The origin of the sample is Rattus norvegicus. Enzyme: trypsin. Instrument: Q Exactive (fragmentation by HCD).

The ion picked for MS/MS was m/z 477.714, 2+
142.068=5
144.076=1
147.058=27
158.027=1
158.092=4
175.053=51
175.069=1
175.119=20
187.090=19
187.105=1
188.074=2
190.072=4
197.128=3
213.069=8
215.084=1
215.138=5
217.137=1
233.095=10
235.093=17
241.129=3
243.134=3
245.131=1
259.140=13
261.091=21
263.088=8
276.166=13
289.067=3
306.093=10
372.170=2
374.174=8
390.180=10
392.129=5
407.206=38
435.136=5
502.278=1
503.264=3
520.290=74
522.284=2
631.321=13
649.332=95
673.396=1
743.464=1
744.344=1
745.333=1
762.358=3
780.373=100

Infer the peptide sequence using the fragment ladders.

The precursor at m/z 477.714, charge 2+, has a neutral mass of 953.413 Da.

Starting from water plus a proton (19.018), the y series reads from the C-terminus:
y1 175.119: +156.101 = R
y2 276.166: +101.047 = T
y3 407.206: +131.040 = M
y4 520.290: +113.084 = L/I
y5 649.332: +129.042 = E
y6 780.373: +131.041 = M
What is left from the last y ion to MH+: 174.05 = a gap that could be A + C, or S + S

b series, N-terminal residue first, counted from a proton (1.007):
b(n) 175.053: +174.046 = a gap that could be A + C, or S + S
b(n) 306.093: +131.040 = M
b(n) 435.136: +129.043 = E

From these steps alone: (174.046 Da)MELMTR. Each L may be isoleucine.

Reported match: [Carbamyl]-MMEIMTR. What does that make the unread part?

Gap 174.046 -> [Carbamyl]-M (174.046)
Peptide mass: 953.413 Da (calculated).

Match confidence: 90%
What each peak is:
  147.058 a1
  158.092 y1-NH3
  175.053 b1
  175.119 y1
  215.084 internal-MT-H2O
  215.138 internal-EI-CO
  217.137 internal-IM-CO
  233.095 internal-MT
  243.134 internal-EI
  245.131 internal-IM
  259.140 y2-NH3
  261.091 internal-ME
  276.166 y2
  306.093 b2
  374.174 internal-MEI
  390.180 y3-NH3
  407.206 y3
  435.136 b3
  502.278 y4-H2O
  503.264 y4-NH3
  520.290 y4
  631.321 y5-H2O
  649.332 y5
  762.358 y6-H2O
  780.373 y6